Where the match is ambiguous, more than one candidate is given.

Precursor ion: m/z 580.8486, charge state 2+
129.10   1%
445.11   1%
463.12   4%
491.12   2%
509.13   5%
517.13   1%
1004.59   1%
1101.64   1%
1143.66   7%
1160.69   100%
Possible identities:
* RLYLNVLNR | 60%
* none of these | 40%
Precursor neutral mass: 1159.683 Da
Peak labels:
y(8): 1004.59
p: 1160.69

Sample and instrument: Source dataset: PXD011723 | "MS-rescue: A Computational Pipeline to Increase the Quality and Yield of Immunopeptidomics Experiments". Sample source (organism): Homo sapiens. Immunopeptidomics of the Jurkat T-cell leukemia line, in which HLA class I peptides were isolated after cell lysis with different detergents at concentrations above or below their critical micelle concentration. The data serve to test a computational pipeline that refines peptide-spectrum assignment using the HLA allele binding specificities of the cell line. Sample details: strain: Jurkat; material: cells; health: T-cell acute lymphoblastic leukemia; treatment: lysis with Triton X-100; dose: 0.113% (w/v); detergent concentration: high relative to critical micelle concentration; extract: HLA class I immunoprecipitation (W6/32); fraction: pooled odd fractions. Digestion protocol: none (no protease). Mass spectrometer: Orbitrap Fusion Lumos.